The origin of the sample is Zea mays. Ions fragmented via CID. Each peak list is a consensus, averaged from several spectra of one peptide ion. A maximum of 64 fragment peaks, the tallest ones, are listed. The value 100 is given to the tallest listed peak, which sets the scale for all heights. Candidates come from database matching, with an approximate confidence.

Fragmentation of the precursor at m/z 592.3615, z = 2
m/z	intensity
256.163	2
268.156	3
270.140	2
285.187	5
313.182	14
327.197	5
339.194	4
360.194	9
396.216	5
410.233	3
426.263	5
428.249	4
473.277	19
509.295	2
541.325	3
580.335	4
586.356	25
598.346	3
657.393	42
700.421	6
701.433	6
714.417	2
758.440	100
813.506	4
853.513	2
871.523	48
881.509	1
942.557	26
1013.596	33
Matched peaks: y4 at 360.194, y5 at 473.277, y6 at 586.356, y7 at 657.393, y8 at 758.440, y9 at 871.523, y10 at 942.557, y11 at 1013.596, b4 at 313.182, b5 at 426.263, b7 at 598.346, y9-H2O at 853.513, b6-H2O at 509.295, b7-H2O at 580.335, a4 at 285.187, int. AAI at 256.163
Peptide matches:
  AVAAITAIIAGGR (0.99)
Molecular formula: C52H94N16O15; Calculated monoisotopic mass: 1182.7085 Da; Residues whose order the peaks leave open: A1-V2, A10-R13